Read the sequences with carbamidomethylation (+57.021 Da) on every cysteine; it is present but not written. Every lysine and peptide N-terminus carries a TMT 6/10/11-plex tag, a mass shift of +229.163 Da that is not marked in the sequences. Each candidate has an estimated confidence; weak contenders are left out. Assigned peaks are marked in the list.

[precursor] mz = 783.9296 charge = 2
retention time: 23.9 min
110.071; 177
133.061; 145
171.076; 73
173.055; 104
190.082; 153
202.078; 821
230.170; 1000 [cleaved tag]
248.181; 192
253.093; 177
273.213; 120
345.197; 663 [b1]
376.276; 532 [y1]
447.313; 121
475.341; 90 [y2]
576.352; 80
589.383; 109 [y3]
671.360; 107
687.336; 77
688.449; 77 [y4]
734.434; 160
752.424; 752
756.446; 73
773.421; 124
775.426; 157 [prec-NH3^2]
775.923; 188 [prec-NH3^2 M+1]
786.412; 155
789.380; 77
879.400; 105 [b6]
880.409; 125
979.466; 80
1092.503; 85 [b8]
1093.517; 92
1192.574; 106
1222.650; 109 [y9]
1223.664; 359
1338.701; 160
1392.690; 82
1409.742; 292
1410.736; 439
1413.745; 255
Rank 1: N(deam)GNYAEVNVK (near certain, 99%)
PTMs: deamidation on N1
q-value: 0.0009

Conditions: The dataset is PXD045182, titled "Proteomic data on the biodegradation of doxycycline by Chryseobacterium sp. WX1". The sample derives from Chryseobacterium sp. P567. Sample details: strain: WX1; material: cells; time: 24 h; medium: doxycycline degradation medium. Proteins were digested with trypsin. Spectra from Orbitrap Exploris 480, fragmentation method HCD.